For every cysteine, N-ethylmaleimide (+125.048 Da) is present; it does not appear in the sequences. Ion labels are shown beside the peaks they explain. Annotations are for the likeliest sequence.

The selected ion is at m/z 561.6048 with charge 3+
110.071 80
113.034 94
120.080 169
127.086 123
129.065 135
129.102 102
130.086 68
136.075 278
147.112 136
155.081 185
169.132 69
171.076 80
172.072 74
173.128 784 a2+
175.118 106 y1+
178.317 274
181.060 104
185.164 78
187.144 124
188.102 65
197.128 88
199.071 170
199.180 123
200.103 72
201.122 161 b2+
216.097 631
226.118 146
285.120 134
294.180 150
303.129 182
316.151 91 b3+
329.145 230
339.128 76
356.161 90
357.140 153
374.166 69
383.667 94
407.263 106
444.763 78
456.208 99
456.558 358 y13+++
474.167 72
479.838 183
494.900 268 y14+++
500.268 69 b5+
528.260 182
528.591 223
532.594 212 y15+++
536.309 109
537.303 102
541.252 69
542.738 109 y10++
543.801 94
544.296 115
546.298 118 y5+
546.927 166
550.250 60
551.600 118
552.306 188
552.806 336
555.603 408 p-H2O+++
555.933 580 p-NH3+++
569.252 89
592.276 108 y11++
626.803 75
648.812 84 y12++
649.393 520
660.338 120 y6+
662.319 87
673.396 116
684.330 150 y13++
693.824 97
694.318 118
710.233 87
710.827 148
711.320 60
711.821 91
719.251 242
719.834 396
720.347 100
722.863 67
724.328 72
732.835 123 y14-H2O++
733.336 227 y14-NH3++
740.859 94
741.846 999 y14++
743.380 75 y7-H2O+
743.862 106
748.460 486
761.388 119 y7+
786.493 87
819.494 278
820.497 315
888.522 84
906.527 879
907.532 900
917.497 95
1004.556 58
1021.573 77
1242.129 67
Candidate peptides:
* SLDAIVEGVTNGSQVR with a calcium ion in place of two protons (+37.947 Da); the site is not settled | 90%
Measured neutral mass: 1681.793 Da

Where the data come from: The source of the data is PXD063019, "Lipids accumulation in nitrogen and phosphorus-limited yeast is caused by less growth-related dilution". Species in the dataset: Yarrowia lipolytica and Rhodotorula toruloides. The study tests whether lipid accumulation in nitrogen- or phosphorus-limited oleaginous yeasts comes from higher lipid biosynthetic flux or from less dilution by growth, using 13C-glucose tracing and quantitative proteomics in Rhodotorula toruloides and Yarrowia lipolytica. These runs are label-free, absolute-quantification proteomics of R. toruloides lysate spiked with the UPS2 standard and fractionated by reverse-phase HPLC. Sample details: strain: IFO0880; material: cells; method: label-free data-dependent acquisition, Orbitrap Fusion Lumos. Digest: trypsin. These are HCD spectra.